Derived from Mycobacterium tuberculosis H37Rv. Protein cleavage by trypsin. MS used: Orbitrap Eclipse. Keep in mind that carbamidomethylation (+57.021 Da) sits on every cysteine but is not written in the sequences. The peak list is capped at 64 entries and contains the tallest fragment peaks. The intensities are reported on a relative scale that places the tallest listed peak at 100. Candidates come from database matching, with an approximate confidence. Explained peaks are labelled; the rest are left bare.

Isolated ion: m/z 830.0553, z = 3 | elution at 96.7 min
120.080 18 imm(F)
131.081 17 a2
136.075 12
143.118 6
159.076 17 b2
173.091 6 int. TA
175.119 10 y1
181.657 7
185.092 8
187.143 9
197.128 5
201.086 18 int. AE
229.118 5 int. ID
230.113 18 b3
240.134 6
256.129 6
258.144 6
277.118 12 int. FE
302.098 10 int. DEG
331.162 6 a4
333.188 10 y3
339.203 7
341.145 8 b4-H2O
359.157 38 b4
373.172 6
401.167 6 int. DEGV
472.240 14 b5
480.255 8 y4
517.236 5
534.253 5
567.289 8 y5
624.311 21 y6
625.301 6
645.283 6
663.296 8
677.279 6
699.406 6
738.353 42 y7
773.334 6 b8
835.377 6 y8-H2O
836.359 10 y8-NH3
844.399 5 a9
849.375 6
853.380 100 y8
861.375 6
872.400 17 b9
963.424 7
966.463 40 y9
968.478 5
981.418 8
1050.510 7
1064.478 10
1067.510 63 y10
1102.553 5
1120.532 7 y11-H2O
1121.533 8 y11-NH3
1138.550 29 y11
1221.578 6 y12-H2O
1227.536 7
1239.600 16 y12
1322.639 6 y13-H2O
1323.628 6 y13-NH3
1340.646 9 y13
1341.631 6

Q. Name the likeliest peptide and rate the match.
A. SAAEIDEGVFETTATIDNGSFGTR 0.99

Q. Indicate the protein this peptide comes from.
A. Polyribonucleotide nucleotidyltransferase (pnp, P9WI57), residues 2 to 25.